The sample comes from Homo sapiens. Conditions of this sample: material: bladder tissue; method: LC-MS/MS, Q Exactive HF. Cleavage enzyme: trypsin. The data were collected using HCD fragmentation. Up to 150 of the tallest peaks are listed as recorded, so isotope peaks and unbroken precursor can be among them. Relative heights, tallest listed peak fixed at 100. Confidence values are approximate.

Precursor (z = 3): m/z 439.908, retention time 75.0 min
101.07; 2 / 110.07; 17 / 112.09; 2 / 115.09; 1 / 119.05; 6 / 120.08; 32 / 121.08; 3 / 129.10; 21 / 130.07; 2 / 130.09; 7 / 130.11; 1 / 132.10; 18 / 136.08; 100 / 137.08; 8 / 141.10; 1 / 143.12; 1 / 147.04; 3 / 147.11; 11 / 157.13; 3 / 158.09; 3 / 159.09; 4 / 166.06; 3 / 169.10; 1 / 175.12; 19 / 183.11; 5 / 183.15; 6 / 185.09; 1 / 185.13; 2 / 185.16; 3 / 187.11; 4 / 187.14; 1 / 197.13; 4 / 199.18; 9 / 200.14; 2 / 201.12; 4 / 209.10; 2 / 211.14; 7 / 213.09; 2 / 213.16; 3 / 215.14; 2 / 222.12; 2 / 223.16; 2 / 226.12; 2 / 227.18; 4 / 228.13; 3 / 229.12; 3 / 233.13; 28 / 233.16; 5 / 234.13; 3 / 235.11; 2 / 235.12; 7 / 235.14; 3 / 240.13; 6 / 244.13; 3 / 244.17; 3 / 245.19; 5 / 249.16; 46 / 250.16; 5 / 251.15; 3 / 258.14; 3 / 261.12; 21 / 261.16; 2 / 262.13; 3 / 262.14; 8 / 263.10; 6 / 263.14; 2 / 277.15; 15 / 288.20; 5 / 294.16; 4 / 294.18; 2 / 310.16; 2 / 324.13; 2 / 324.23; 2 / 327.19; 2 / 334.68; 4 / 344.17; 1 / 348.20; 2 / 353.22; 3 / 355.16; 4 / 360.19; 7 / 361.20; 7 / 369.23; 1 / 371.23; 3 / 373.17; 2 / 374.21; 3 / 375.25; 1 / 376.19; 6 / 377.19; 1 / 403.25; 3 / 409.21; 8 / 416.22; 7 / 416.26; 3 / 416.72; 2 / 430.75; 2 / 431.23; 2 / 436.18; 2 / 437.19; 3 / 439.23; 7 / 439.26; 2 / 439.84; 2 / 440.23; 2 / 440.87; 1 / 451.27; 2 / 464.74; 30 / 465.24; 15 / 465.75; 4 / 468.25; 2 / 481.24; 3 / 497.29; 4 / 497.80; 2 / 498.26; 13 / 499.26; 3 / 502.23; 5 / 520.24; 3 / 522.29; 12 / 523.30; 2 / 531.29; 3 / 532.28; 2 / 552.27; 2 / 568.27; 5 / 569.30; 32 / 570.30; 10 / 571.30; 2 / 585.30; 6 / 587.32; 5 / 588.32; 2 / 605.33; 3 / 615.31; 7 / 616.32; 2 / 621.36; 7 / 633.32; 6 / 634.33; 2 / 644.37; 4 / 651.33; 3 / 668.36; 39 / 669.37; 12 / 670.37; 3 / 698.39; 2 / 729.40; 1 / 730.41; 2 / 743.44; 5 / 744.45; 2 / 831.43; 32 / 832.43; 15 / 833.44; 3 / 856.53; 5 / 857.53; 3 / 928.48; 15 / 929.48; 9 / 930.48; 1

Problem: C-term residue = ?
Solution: That is arginine (R).

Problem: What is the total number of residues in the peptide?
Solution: The peptide has 10 residues.

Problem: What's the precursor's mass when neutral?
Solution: Computed: 1316.702 Da. Method: (m/z − 1.00728) × 3.

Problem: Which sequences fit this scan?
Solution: YLLPYVAHWR (very strong, 99%)

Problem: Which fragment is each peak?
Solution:
- 175.12: y1+
- 361.20: y2+
- 498.26: y3+
- 569.30: y4+
- 668.36: y5+
- 334.68: y5++
- 831.43: y6+
- 416.22: y6++
- 928.48: y7+
- 464.74: y7++
- 310.16: y7+++
- 277.15: b2+
- 158.09: y1-NH3+
- 344.17: y2-NH3+
- 552.27: y4-NH3+
- 651.33: y5-NH3+
- 249.16: a2+
- 183.15: LP-CO internal
- 199.18: LL-CO internal
- 209.10: AH internal
- 211.14: LP internal
- 227.18: LL internal
- 233.13: PY-CO internal
- 235.14: YV-CO internal
- 261.12: PY internal
- 263.14: YV internal
- 324.23: LLP internal
- 360.19: PYV internal
- 374.21: LPY internal
- 431.23: PYVA internal
- 110.07: immonium H
- 112.09: immonium R-NH3
- 136.08: immonium Y
- 159.09: immonium W
- 137.08: immonium Y isotope
- 234.13: PY-CO internal isotope
- 250.16: a2+ isotope
- 262.13: PY internal isotope
- 416.72: y6++ isotope
- 465.24: y7++ isotope
- 465.75: y7++ 2nd isotope
- 499.26: y3+ isotope
- 570.30: y4+ isotope
- 571.30: y4+ 2nd isotope
- 669.37: y5+ isotope
- 670.37: y5+ 2nd isotope
- 832.43: y6+ isotope
- 833.44: y6+ 2nd isotope
- 929.48: y7+ isotope
- 930.48: y7+ 2nd isotope